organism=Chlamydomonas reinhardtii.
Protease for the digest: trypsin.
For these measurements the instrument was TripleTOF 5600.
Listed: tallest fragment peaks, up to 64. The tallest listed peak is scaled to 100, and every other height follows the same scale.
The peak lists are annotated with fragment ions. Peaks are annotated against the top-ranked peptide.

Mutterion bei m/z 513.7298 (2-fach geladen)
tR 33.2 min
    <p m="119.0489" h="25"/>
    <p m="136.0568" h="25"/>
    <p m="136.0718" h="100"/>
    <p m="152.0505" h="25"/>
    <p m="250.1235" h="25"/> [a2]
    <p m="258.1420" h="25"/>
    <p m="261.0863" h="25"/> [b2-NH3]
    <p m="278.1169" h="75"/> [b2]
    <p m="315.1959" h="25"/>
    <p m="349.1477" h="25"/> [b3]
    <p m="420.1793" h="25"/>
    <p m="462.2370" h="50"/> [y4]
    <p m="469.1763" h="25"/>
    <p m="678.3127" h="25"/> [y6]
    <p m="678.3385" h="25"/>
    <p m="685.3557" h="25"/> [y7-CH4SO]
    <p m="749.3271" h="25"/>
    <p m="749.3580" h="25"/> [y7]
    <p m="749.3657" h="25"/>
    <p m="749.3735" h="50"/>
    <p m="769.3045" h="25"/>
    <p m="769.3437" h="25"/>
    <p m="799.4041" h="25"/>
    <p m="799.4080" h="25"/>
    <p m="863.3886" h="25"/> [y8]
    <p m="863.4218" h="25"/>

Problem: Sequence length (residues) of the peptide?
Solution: It contains 9 residues.

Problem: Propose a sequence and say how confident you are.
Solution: YNATDM[Oxidation]PAK (prob. 98%)

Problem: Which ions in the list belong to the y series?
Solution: y4, y6, y7 and y8.

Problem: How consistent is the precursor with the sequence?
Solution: From the calculated m/z, 513.7317, an error of -3.6 ppm follows.

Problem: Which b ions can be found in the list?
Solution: b2 and b3.